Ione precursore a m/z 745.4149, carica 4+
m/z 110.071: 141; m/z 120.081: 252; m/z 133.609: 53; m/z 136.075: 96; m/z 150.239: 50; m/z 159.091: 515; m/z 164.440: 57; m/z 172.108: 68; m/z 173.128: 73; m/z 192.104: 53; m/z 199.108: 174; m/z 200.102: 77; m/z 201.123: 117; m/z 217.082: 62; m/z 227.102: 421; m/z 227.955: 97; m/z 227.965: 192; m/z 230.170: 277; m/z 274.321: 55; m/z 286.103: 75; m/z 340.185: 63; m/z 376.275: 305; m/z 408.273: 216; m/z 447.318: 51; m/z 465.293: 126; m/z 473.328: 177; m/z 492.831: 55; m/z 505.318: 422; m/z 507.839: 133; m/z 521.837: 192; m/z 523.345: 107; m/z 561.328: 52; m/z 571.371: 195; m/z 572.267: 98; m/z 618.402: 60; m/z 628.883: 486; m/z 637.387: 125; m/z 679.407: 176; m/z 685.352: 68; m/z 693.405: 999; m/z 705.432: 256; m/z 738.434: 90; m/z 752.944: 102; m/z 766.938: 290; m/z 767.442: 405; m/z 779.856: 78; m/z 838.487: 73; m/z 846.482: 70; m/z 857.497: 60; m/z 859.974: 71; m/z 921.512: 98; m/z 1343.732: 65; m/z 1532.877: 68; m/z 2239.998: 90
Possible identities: {"(tmt)-K(tmt)LDNIVDEFWPEISESIEK(tmt)": 0.99}
PTMs: a TMT 6/10/11-plex tag on the N-terminus, a TMT 6/10/11-plex tag on K1 and a TMT 6/10/11-plex tag on K19 | Chemical formula: C128[13C]12H219N26[15N]3O41 | Stretches of unproven order: K1-D3, P11-I13, S14-E15
What each peak is: 376.28: y1 | 505.32: y2 | 618.40: y3 | 705.43: y4 | 921.51: y6 | 408.27: b3(2+) | 465.29: b4(2+) | 521.84: b5(2+) | 571.37: b6(2+) | 628.88: b7(2+) | 693.41: b8(2+) | 1532.88: b9 | 766.94: b9(2+) | 859.97: b10(2+) | 173.13: internal IS-CO | 199.11: internal PE-CO | 201.12: internal IS | 217.08: internal SE | 227.10: internal PE | 340.19: internal PEI | 120.08: immonium F | 159.09: immonium W | 230.17: intact tag | 767.44: b9(2+) M+1

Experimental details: Biological source: Drosophila melanogaster. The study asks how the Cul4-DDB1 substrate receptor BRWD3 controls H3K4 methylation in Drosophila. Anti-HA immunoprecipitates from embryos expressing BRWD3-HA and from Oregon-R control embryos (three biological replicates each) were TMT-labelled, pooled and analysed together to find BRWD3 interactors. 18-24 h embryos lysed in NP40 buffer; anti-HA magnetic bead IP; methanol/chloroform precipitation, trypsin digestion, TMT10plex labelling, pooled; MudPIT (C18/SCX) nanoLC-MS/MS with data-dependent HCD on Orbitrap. Sample conditions: material: embryos; time: 18-24 h after egg laying; extract: anti-HA immunoprecipitation; mixed conditions: BRWD3-HA IP and Oregon-R control IP, 3 replicates each. Peptides were generated by digestion with trypsin. The fragmentation method was HCD, and the measurements were made on Orbitrap Fusion.